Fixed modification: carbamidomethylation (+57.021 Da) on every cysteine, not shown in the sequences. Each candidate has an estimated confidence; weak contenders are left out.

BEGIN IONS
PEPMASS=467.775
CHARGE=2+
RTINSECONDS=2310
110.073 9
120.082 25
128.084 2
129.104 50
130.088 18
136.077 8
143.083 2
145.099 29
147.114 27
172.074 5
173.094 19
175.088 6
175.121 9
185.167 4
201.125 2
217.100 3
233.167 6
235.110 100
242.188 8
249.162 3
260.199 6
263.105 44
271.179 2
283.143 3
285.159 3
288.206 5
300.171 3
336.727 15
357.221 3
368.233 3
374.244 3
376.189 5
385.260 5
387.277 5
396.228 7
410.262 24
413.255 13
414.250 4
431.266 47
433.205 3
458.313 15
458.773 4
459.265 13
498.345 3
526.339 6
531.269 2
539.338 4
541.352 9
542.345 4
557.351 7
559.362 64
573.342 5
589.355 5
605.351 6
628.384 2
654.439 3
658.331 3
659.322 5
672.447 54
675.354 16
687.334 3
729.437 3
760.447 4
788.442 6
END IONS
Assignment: DFLKGNIK
Confidence in the match: near certain, 99%
Formula: C43H71N11O12
Protein match: Heme oxygenase 2 (HMOX2, P30519)
Observed mass: 933.535 Da
Stretches of unproven order: none
Fragment assignments:
120.082 Imm-F
129.104 y(1)-H2O+
130.088 y(1)-NH3+
147.114 y(1)+
172.074 int(GN)
235.110 a(2)+
242.188 y(2)-H2O+
260.199 y(2)+
263.105 b(2)+
285.159 int(GNI)
300.171 int(KGN)
336.727 y(6)++
357.221 y(3)-NH3+
374.244 y(3)+
376.189 b(3)+
410.262 y(7)++
413.255 y(4)-H2O+
431.266 y(4)+
458.773 prec-H2O++
459.265 prec-NH3++
559.362 y(5)+
658.331 b(6)-NH3+
672.447 y(6)+
675.354 b(6)+
760.447 a(7)+
788.442 b(7)+

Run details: Taxonomy: Homo sapiens. Cleavage enzyme: trypsin. Tandem mass spectra were obtained by HCD.